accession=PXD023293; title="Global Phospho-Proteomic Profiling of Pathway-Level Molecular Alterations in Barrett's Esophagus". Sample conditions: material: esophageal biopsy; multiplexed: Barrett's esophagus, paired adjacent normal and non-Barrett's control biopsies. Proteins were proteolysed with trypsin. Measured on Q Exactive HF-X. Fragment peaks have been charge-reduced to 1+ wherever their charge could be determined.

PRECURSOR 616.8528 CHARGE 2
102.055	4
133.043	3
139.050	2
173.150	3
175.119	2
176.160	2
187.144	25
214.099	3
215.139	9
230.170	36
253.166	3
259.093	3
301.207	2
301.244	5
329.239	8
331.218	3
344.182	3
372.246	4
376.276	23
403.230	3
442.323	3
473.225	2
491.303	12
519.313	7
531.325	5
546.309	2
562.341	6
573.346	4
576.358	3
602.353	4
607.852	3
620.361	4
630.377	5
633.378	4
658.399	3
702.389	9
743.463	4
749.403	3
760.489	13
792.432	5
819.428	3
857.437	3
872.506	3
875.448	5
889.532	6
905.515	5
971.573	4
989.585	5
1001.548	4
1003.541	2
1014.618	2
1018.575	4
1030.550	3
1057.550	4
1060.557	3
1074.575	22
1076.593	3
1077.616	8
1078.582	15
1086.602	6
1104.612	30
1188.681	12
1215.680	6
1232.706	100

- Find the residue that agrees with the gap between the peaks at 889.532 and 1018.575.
  Gap: 129.043 | Match: glutamate (E) | Residue mass: 129.043

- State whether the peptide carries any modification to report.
  Yes, list a TMT 6/10/11-plex tag on K8.

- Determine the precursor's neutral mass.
  1231.691 Da, the result of (m/z minus 1.00728) times 2.

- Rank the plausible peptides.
    TIEELRDK(tmt) (strong)

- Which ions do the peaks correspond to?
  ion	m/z
immonium E	102.06
a2	187.14
b2	215.14
tag ion	230.17
b3	344.18
y1	376.28
b4	473.23
y2	491.30
parent-18(2+)	607.85
y3-17	630.38
y4-17	743.46
y4	760.49
b7	857.44
y5-17	872.51
y5	889.53
y6-17	1001.55
y6	1018.58
parent	1232.71

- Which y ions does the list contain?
  y1, y2, y4, y5 and y6.

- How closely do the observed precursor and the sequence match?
  The theoretical m/z is 616.8560, which gives an error of -5.2 ppm.

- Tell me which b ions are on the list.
  b2, b3, b4 and b7.